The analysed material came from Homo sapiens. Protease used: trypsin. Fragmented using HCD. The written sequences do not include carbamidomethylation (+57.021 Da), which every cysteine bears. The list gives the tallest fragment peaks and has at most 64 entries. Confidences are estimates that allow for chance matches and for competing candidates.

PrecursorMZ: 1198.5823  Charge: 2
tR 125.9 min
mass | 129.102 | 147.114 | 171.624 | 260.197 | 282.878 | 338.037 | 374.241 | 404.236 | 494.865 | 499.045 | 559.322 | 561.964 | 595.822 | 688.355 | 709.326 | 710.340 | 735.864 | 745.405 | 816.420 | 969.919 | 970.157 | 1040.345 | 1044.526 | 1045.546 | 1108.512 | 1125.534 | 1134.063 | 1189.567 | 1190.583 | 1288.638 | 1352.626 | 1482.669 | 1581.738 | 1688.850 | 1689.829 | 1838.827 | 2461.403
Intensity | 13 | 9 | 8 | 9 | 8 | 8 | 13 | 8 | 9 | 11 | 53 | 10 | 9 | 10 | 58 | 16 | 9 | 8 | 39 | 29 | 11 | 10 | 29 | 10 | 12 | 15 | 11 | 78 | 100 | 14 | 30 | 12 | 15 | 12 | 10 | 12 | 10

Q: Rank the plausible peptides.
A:
- EFRFEPSSQMIEVQEGQNLK	0.99

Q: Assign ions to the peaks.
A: 147.114 (y1); 260.197 (y2); 374.241 (y3); 559.322 (y5); 688.355 (y6); 816.420 (y7); 1044.526 (y9); 1288.638 (y11); 1134.063 (y19++); 709.326 (b5); 1108.512 (b9); 1352.626 (b11); 1125.534 (b19++); 129.102 (y1-H2O); 1189.567 (p-H2O++)

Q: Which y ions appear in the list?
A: y1, y2, y3, y5, y6, y7, y9, y11 and y19.

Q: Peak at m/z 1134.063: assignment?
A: That's y19++ at m/z 1134.063, in other words the last 19 residues (FRFEPSSQMIEVQEGQNLK), charge 2+.

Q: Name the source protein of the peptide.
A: BOS complex subunit NOMO1 (NOMO1, Q15155), residues 932 to 951; the same sequence is also encoded elsewhere (other genes: 2).

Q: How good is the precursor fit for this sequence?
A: With a calculated m/z of 1198.5812, the error comes to +0.9 ppm.